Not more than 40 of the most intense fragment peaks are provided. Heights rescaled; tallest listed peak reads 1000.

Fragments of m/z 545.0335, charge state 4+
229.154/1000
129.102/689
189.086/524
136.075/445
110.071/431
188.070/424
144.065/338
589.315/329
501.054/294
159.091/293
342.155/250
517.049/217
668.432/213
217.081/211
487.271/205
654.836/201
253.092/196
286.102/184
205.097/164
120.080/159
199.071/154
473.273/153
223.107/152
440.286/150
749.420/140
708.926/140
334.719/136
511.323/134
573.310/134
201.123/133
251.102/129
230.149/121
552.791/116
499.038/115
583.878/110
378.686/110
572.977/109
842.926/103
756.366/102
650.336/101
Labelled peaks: y1+ at 205.10; y2+ at 342.16; y9++ at 589.32; y10++ at 654.84; y15+++ at 650.34; b6+ at 756.37; b6++ at 378.69; a2+ at 201.12; immonium H at 110.07; immonium F at 120.08; immonium Y at 136.08; immonium W at 159.09
Leading candidate: LDHKFDLMYAKRAFVHW
Probability: 90%
Elemental formula: C104H149N27O23S
Precursor error: +0.4 ppm
Explained intensity: 29%
Precursor neutral mass: 2176.105 Da
Residues whose order the peaks leave open: L1-D2, H3-D6, Y9-V15

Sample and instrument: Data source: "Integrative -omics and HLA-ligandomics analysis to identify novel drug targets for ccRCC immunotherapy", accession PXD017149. The material is from Homo sapiens. The samples were not digested with a protease. Fragmentation: HCD; instrument: LTQ Orbitrap.